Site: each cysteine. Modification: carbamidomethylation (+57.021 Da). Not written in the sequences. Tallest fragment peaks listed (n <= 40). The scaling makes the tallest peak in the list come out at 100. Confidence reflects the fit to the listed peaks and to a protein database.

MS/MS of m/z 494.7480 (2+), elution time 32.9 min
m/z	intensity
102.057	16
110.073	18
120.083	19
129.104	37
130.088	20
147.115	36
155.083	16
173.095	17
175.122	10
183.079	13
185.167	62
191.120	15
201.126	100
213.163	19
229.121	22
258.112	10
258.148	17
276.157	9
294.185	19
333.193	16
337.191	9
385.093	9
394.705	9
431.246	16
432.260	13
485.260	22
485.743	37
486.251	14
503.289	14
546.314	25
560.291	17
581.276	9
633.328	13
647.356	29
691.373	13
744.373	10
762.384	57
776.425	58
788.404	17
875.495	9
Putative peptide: EADLEHFK - almost certain
Modifications: none
Monoisotopic mass: 987.4662 Da
Cleavages seen: 6 of 7
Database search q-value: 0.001
Observed mass: 987.481 Da
Peaks accounted for: 102.06 [a_1]; 110.07 [imm H]; 120.08 [imm F]; 129.10 [y_1-H2O]; 130.09 [y_1-NH3]; 147.12 [y_1]; 173.10 [a_2]; 183.08 [b_2-H2O]; 294.19 [y_2]; 337.19 [y_5++]; 394.71 [y_6++]; 431.25 [y_3]; 485.74 [parent-H2O++]; 560.29 [y_4]; 788.40 [y_6]

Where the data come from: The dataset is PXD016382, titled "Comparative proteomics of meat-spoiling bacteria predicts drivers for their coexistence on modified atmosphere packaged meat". Conditions of this sample: material: bacterial cells; medium: meat simulation medium; time: exponential growth phase. The protease here was trypsin. Acquired on Q Exactive HF-X with HCD.